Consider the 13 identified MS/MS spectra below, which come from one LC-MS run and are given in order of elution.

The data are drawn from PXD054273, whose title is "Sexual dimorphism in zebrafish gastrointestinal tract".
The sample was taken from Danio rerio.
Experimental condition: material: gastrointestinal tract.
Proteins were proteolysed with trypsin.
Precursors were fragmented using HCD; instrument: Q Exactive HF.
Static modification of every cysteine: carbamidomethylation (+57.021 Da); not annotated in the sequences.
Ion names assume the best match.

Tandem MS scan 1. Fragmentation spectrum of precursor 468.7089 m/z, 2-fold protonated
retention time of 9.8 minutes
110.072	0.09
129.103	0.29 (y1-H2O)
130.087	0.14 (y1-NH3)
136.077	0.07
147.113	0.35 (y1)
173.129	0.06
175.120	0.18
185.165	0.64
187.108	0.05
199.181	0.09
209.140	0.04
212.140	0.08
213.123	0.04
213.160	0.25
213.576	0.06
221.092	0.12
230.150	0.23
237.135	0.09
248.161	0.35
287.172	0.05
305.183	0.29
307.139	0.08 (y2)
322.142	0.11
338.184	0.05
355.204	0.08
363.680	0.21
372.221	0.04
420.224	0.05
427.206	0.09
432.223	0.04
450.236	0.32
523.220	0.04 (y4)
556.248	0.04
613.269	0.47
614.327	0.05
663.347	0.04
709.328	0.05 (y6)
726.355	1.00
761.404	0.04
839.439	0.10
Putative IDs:
1) [Acetyl]-AGGSVSECK, 90%

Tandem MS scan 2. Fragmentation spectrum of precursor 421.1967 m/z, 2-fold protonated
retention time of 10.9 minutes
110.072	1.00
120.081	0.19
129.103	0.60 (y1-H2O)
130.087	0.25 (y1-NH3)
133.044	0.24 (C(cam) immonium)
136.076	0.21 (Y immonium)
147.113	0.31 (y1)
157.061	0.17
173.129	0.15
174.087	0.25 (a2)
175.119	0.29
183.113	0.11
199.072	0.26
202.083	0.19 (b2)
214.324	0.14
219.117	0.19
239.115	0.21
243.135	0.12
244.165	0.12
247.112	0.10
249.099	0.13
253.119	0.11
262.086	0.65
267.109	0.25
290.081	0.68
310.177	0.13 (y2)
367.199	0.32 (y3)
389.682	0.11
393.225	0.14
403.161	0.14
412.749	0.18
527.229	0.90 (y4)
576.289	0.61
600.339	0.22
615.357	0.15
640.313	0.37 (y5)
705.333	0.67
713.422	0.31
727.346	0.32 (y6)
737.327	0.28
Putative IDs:
1) NSICGYK, 98%

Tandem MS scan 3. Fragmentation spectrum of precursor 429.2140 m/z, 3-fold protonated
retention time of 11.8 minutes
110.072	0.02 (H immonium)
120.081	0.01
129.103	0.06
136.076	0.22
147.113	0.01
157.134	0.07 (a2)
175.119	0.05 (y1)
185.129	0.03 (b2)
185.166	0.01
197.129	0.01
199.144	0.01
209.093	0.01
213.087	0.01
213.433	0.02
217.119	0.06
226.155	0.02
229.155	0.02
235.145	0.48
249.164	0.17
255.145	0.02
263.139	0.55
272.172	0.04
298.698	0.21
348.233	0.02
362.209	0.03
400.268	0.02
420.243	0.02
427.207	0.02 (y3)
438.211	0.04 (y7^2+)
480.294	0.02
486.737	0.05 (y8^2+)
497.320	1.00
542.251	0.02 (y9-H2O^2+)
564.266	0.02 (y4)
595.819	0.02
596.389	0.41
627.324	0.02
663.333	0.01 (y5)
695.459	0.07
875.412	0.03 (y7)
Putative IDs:
1) ALEPPDVHHDR, 90%

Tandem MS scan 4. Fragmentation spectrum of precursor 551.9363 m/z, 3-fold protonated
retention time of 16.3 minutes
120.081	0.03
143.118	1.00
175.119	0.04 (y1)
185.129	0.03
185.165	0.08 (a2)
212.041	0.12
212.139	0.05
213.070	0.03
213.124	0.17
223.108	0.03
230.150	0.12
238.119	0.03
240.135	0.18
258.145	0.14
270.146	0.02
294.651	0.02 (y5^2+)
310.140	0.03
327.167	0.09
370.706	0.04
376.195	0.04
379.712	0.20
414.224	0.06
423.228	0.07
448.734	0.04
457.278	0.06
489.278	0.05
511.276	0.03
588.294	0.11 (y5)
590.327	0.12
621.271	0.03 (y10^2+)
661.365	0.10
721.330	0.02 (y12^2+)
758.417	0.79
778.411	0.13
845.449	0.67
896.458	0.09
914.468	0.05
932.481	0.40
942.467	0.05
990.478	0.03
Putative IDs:
1) IVSLHCNNQPCGVR, 90%

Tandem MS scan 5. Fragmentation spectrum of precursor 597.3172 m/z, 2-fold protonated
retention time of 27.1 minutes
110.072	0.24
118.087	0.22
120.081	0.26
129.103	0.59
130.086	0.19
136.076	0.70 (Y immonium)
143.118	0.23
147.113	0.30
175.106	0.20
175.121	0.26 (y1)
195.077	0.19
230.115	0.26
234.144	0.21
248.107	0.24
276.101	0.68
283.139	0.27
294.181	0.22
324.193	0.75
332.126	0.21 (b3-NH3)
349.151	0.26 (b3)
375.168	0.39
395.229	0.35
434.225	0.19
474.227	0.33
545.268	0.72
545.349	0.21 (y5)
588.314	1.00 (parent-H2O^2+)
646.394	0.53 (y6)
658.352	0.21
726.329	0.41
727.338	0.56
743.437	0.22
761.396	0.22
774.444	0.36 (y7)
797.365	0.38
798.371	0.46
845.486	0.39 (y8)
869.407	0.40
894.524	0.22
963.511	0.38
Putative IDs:
1) QGYAQTVSLAR, 99%

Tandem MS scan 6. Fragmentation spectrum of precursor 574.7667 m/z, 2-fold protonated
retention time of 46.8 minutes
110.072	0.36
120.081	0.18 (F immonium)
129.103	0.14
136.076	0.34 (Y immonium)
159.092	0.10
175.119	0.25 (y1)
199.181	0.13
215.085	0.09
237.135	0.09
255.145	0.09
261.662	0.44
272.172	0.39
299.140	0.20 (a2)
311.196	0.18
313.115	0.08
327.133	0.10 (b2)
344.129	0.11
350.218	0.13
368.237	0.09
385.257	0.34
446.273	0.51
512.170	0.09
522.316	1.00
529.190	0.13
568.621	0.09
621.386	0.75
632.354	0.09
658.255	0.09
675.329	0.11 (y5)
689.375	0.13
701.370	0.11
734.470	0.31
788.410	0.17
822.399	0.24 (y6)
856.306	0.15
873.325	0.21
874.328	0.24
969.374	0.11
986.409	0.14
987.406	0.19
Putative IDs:
1) YYFIEEER, 90%

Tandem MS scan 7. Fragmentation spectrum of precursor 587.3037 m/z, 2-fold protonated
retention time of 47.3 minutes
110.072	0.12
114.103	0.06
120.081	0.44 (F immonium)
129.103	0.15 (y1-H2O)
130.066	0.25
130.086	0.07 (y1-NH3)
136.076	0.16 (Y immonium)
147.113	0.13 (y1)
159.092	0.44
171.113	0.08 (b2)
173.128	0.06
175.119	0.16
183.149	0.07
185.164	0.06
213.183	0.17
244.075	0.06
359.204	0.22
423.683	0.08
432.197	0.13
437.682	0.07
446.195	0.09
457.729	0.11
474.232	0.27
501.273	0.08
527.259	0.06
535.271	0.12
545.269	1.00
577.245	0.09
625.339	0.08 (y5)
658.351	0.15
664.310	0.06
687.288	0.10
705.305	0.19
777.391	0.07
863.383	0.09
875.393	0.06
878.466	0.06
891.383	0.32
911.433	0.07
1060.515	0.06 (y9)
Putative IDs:
1) LGSYQFALM[Oxidation]K, 90%

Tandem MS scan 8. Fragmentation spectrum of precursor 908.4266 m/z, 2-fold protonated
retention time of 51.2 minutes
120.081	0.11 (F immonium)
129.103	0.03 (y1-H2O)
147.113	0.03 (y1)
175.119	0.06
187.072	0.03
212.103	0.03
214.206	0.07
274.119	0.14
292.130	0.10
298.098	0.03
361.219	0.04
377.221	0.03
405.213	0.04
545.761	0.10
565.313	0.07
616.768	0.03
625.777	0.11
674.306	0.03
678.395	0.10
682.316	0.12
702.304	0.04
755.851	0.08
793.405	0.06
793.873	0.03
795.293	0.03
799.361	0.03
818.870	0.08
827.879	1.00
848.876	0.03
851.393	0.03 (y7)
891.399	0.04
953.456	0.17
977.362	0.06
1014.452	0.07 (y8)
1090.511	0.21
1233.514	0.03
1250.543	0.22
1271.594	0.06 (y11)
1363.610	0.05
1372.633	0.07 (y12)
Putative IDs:
1) GTGEVTGTVYFNQEGEK, 90%

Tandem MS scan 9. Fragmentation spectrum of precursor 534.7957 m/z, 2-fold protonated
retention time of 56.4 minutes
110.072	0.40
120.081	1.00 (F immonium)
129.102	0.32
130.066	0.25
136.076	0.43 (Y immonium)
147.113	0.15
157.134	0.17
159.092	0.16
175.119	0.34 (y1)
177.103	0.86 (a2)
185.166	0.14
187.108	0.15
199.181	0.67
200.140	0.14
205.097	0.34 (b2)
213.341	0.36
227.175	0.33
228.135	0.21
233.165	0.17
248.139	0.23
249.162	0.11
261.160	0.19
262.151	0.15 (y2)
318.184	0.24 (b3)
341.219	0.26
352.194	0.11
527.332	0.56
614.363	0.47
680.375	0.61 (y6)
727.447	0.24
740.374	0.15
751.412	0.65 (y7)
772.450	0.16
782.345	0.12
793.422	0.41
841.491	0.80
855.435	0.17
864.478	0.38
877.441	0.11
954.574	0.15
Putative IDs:
1) GFLAGYVVSR, 99%
Further peaks fit a co-eluting peptide: ILNLSPAALR (2+), giving b2 227.175, b3 341.219, y5 527.332, y6 614.363, y7 727.447, y8 841.491, y9 954.574

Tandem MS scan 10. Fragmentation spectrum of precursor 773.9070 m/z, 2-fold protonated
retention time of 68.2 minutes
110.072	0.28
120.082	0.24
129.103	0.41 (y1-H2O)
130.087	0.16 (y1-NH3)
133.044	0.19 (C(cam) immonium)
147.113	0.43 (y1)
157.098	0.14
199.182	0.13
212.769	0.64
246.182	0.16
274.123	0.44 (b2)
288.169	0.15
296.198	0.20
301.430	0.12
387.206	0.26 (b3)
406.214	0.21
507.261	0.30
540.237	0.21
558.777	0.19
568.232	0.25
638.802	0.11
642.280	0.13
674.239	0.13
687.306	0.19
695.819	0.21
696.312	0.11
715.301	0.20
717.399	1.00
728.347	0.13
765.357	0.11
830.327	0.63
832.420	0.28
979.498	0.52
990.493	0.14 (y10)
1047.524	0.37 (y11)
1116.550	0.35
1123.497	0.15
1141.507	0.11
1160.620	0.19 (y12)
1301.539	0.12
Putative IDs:
1) ICIIGSGNWGSAIAK, 90%

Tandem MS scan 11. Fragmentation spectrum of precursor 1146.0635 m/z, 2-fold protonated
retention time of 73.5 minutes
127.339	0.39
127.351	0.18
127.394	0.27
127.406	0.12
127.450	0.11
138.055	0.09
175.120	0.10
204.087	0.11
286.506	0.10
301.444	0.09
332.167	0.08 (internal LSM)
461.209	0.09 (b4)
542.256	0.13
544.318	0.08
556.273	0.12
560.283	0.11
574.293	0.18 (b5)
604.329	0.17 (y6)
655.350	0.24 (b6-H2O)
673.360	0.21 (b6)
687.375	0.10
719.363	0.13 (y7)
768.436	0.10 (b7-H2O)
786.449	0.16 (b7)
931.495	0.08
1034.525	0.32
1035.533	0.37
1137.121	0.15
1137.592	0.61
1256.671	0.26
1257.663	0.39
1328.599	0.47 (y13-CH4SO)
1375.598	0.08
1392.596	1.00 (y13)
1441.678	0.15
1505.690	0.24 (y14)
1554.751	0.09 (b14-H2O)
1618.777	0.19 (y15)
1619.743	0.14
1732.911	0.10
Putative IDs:
1) ELSMLVLLPNAM[Oxidation]EDDGTGLEK, 90%

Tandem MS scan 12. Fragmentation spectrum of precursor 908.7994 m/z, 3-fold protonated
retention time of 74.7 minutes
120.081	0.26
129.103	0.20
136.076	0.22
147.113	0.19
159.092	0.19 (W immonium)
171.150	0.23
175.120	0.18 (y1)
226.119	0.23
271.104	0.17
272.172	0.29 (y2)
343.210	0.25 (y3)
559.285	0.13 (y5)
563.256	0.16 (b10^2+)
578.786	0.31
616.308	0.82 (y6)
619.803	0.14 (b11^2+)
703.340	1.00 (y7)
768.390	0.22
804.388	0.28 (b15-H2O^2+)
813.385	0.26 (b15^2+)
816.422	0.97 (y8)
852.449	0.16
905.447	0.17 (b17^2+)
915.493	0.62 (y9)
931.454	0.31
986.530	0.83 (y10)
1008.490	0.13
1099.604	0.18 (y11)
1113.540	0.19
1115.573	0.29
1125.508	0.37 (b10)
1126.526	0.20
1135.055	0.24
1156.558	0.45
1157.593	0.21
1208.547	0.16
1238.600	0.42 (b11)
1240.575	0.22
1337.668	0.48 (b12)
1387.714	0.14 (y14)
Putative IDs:
1) LATGWAHCEVLVSNSLAVLSGSEAPR, 99%

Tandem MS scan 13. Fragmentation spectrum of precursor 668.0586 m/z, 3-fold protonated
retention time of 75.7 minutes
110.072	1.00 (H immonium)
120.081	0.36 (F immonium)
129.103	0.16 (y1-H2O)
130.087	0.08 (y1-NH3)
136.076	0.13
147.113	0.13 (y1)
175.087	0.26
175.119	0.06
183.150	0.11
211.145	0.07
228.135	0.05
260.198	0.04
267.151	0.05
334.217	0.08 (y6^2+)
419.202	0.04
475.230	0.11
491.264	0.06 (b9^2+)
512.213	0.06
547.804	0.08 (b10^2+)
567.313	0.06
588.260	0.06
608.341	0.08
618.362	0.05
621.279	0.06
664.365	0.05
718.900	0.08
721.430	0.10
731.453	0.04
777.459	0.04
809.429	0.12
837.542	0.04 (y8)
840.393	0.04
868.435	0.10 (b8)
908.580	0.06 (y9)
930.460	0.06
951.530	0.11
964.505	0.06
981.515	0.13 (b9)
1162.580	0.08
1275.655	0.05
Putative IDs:
1) ADVHIFNALLAAVPAVRPK, 90%